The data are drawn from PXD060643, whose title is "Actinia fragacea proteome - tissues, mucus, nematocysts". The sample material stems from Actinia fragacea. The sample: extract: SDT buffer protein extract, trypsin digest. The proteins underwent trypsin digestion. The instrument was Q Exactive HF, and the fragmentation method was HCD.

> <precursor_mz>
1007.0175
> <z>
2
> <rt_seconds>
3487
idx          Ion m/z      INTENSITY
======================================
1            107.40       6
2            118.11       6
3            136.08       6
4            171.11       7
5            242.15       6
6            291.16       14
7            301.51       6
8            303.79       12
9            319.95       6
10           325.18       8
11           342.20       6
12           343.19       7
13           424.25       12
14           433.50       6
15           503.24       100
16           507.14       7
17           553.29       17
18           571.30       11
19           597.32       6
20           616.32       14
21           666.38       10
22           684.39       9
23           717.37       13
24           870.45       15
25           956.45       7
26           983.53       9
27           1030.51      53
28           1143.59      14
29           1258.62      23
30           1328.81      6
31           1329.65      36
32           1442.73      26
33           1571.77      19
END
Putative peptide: LGATVELADIGQQTLPDGSK (probable, 90%)
Modifications: none
Molecular formula: C86H145N23O32
Mass error: -11.0 ppm
Matched intensity: 85%
Backbone bonds with an ion: 13 of 19
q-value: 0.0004
Protein match: Cytosolic non-specific dipeptidase-like isoform X1 (LOC116307316, A0A6P8J1E9)
Neutral mass: 2012.020 Da
Stretches of unproven order: L1-G2, G11-Q13, P16-D17, G18-K20
Fragment ions: {"y_5": 503.24, "y_10": 1030.51, "y_13": 1329.65, "y_14": 1442.73, "y_12": 1258.62, "y_15": 1571.77, "b_6-H2O": 553.29, "b_9": 870.45, "y_6": 616.32, "y_3": 291.16, "y_11": 1143.59, "y_7": 717.37, "b_5-H2O": 424.25, "b_6": 571.30, "b_7-H2O": 666.38, "b_7": 684.39, "b_10": 983.53, "b_4-H2O": 325.18, "b_2": 171.11, "b_4": 343.19, "internal VEL": 342.20, "b_3": 242.15}